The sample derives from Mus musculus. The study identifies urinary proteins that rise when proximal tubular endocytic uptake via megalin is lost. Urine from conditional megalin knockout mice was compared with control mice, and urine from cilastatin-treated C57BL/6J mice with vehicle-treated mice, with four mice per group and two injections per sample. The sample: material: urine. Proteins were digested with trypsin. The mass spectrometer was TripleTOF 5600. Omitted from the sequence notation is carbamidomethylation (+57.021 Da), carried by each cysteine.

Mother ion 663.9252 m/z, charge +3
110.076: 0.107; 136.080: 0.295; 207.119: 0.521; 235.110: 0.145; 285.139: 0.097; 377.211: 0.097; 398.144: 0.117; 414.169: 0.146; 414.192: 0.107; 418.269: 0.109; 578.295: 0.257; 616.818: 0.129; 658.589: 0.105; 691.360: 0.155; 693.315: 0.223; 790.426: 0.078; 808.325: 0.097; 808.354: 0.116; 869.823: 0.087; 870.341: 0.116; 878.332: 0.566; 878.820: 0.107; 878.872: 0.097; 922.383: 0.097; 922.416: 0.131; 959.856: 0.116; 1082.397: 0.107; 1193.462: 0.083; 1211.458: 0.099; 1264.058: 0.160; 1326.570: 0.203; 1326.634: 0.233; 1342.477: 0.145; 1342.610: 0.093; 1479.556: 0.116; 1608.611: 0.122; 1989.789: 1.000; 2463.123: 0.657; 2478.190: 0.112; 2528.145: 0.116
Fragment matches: 235.110 = b2+, 398.144 = EHM internal, 418.269 = y4+, 578.295 = y5+, 693.315 = y6+, 808.354 = y7+, 869.823 = y14-NH3++, 878.332 = y14++, 922.383 = y8+, 959.856 = y15++, 1082.397 = y9+, 1193.462 = y10-H2O+, 1211.458 = y10+, 1342.477 = y11+, 1479.556 = y12+, 1608.611 = y13+
Leading candidate: AYFEHMECNDDCGTLK - firm, 99%
Mods: only the fixed ones
Monoisotopic mass: 1988.7703 Da
Precursor mass error: -8.3 ppm
Measured neutral mass: 1988.754 Da